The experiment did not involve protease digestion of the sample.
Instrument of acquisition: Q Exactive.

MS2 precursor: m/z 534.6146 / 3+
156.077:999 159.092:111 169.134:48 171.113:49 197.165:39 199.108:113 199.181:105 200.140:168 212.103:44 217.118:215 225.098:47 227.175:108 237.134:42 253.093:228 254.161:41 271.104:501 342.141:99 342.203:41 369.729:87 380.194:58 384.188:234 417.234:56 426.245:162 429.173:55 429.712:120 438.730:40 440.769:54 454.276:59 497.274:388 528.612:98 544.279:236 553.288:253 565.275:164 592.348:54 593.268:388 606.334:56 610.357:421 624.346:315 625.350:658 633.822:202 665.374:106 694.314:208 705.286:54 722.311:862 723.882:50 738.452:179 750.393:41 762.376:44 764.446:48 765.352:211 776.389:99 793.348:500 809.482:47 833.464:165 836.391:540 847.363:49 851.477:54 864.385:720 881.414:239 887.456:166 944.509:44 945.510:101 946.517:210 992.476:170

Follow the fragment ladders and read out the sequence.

Precursor: m/z 534.6146; charge: 3+; neutral mass: 1600.822 Da.

Start at 19.018 (water plus a proton) and follow the y series from the C-terminus:
y1 156.077: +137.059 = H
y2 271.104: +115.027 = D
y3 384.188: +113.084 = L/I
y4 497.274: +113.086 = L/I
y5 610.357: +113.083 = L/I
y6 738.452: +128.095 = K
y7 809.482: +71.030 = A
Remaining mass between the last y ion and MH+: 792.35 = a gap, left open

From a start of one proton (1.007), the b ions read from the N-terminal end:
b(n) 593.268: +592.261 = a gap, left open
b(n) 722.311: +129.043 = E
b(n) 793.348: +71.037 = A
b(n) 864.385: +71.037 = A
b(n) 992.476: +128.091 = K

From these steps alone: [gap 592.261]EAAKLLLDH. Mass does not tell L from I, so L stands for either.

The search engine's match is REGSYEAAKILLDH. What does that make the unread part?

592.261 Da is REGSY, whose residues add up to 592.261.
The peptide's calculated mass is 1600.821 Da.

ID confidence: 0.85
Not ruled out: REGSYEAAKLLLDH (0.15)
Peak labels, assuming the first: 156.077 y1, 271.104 y2, 384.188 y3, 497.274 y4, 610.357 y5, 738.452 y6, 369.729 y6++, 809.482 y7, 440.769 y8++, 593.268 b5, 722.311 b6, 793.348 b7, 864.385 b8, 992.476 b9, 553.288 b10++, 723.882 b13++, 253.093 y2-H2O, 592.348 y5-H2O, 705.286 b6-NH3, 847.363 b8-NH3, 544.279 b10-H2O++, 565.275 a5, 694.314 a6, 765.352 a7, 836.391 a8, 528.612 p-H2O+++, 199.181 internal-IL-CO, 200.140 internal-AK, 227.175 internal-IL, 342.203 internal-LLD